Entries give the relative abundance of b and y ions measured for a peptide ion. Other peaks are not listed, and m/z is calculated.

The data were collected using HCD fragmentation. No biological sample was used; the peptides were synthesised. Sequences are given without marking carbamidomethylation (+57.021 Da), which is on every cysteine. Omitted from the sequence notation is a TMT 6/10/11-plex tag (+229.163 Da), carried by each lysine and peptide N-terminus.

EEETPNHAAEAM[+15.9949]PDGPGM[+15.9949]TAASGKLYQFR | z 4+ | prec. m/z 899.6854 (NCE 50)
```
- (175.12, 170) y1+
- (322.19, 50) y2+
- (359.21, 250) b1+
- (488.26, 360) b2+
- (533.75, 250) b7++
- (569.27, 130) b8++
- (570.84, 40) y7++
- (604.79, 80) b9++
- (613.31, 80) y4+
- (617.30, 749) b3+
- (649.87, 20) y9++
- (669.31, 30) b10++
- (685.39, 100) y10++
- (704.83, 10) b11++
- (718.35, 819) b4+
- (726.39, 60) y5+
- (735.92, 30) y11++
- (815.40, 50) b5+
- (929.44, 999) b6+
- (1066.50, 40) b7+
- (1083.65, 10) y6+
- (1137.54, 20) b8+
- (1140.67, 50) y7+
- (1227.70, 70) y8+
- (1298.74, 50) y9+
- (1369.78, 60) y10+
- (1470.83, 30) y11+
```

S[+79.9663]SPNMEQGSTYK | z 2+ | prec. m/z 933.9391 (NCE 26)
```
- (376.28, 999) y1+
- (397.17, 959) b1+
- (484.20, 230) b2+
- (539.34, 470) y2+
- (640.39, 300) y3+
- (692.34, 180) y10++
- (695.30, 120) b4+
- (727.42, 220) y4+
- (784.44, 659) y5+
- (826.34, 150) b5+
- (912.50, 719) y6+
- (955.38, 290) b6+
- (1041.54, 270) y7+
- (1083.44, 80) b7+
- (1172.58, 220) y8+
- (1286.62, 80) y9+
- (1383.68, 719) y10+
- (1470.71, 480) y11+
```

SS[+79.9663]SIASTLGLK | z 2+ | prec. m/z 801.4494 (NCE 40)
```
- (317.20, 220) b1+
- (376.28, 999) y1+
- (484.20, 40) b2+
- (489.36, 150) y2+
- (546.38, 420) y3+
- (659.47, 130) y4+
- (684.32, 50) b4+
- (760.51, 90) y5+
- (847.55, 120) y6+
- (918.58, 150) y7+
- (1031.67, 40) y8+
- (1118.70, 60) y9+
```

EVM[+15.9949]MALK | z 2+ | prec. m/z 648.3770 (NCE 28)
```
- (359.21, 999) b1+
- (376.28, 999) y1+
- (458.28, 666) b2+
- (489.36, 333) y2+
- (560.40, 333) y3+
```

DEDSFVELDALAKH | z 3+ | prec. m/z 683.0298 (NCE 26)
```
- (156.08, 726) y1+
- (257.17, 45) y2++
- (292.69, 272) y3++
- (345.20, 91) b1+
- (349.23, 272) y4++
- (384.75, 545) y5++
- (442.26, 182) y6++
- (498.81, 227) y7++
- (513.33, 726) y2+
- (563.33, 91) y8++
- (584.37, 999) y3+
- (589.27, 136) b3+
- (676.30, 681) b4+
- (697.46, 454) y4+
- (768.49, 182) y5+
- (823.37, 681) b5+
- (883.52, 272) y6+
- (922.44, 545) b6+
- (946.51, 545) b13++
- (996.60, 91) y7+
- (1051.48, 454) b7+
- (1125.65, 45) y8+
- (1279.59, 182) b9+
- (1350.63, 91) b10+
```